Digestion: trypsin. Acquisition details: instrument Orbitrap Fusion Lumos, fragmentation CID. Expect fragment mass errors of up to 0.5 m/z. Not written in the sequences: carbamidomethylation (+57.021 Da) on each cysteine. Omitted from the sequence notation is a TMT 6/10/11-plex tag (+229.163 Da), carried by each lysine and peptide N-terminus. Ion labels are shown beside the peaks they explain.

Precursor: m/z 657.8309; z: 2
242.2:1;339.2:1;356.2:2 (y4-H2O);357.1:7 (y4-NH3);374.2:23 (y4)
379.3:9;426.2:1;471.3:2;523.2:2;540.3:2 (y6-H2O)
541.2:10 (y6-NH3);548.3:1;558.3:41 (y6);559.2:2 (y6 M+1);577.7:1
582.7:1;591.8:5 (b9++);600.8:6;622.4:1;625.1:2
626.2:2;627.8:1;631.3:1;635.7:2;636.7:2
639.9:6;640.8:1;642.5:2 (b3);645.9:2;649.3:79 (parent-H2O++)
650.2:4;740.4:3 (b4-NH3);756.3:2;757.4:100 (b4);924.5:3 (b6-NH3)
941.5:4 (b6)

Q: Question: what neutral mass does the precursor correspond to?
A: By the relation M = (m/z − 1.00728) × 2, M is 1313.647 Da.

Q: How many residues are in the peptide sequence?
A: Residues: 10.

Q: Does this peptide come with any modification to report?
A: None.

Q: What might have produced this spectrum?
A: RQQDPSPGSN (prob. 99%)

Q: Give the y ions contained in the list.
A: y4 and y6.

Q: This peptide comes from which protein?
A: Core-binding factor subunit beta (Cbfb, A6IYM1), residues 168 to 177.

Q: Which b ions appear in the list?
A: b3, b4, b6 and b9.